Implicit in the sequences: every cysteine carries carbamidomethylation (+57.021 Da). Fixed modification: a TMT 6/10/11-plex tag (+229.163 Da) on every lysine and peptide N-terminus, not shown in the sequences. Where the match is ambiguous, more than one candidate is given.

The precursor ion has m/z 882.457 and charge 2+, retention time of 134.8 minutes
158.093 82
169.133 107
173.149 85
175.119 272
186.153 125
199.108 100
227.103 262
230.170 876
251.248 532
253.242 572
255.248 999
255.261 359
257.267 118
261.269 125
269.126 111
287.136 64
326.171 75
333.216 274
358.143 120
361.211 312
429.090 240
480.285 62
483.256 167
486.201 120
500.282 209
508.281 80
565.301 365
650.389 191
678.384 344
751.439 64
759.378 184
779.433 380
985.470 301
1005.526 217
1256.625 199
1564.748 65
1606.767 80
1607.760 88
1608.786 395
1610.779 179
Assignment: MFGLTPEMQPVER [99%]
Cleavages seen: 8 of 12
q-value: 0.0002
Protein's organism: Cyprinodon variegatus
Observed mass: 1762.899 Da
Stretches of unproven order: P6-E7, M8-Q9, P10-E12
Ion assignments: {"158.093": "y1-NH3", "175.119": "y1", "230.170": "cleaved tag", "287.136": "y2-NH3", "326.171": "int. PVE", "333.216": "a1", "358.143": "int. PEM", "361.211": "b1", "480.285": "a2", "483.256": "y4-NH3", "486.201": "int. PEMQ", "500.282": "y4", "508.281": "b2", "565.301": "b3", "650.389": "a4", "678.384": "b4", "751.439": "a5", "759.378": "y6", "779.433": "b5", "985.470": "y8", "1005.526": "b7", "1256.625": "y11"}

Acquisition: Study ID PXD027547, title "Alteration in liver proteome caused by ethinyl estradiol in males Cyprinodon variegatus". The sample was taken from Cyprinodon variegatus. The sample: run type: fraction series; material: liver; sex: male; TMT mix: 5 ethinyl estradiol 100 ng/L pools and 5 solvent control (DMSO) pools; time: 7 days exposure. The digest was prepared with trypsin. The instrument used was LTQ Orbitrap Elite.